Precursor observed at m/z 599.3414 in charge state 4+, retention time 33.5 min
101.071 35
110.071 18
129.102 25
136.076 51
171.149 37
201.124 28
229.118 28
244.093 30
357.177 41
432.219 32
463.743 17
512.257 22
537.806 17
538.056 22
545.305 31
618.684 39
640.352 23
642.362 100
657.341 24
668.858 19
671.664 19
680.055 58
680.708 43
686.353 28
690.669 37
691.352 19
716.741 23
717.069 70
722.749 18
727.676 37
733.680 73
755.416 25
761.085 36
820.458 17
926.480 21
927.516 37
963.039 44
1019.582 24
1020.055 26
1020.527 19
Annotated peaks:
y4 512.257
y5 +K 640.352
y8 +SAQ 926.480
y8 2+ 463.743
y14 2+ 820.458
y16 2+ +TL 927.516
y16 3+ 618.684
y17 2+ +A 963.039
y17 3+ 642.362
y18 2+ +L 1019.582
y18 3+ 680.055
y19 3+ +Q 722.749
y20 3+ +D 761.085
b2 +LD 229.118
b3 +Q 357.177
b19 3+ 717.069
a2 201.124
int(DQ) 244.093
imm. Q 101.071
imm. H 110.071
Interpretation: LDQLATLLRFPSISAQKEHAR (90%)
Modifications: none
Molecular formula: C106H176N32O31
Calculated monoisotopic mass: 2393.3179 Da
Mass error: +7.7 ppm
Share of listed intensity explained: 54%
Bonds covered: 10 of 20
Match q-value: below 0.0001
Species: Akkermansia muciniphila
Residues whose order the peaks leave open: T6-L7, L8-I13, S14-Q16, E18-H19, A20-R21

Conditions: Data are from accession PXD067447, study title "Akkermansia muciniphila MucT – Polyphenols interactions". Organism of origin: Akkermansia muciniphila ATCC BAA-835. Experimental condition: strain: MucT (ATCC BAA-835); material: cells; medium: basal medium; treatment: vehicle control; time: 12 h. The digesting enzyme was trypsin. Tandem mass spectra were obtained on Orbitrap Exploris 480 by means of HCD fragmentation.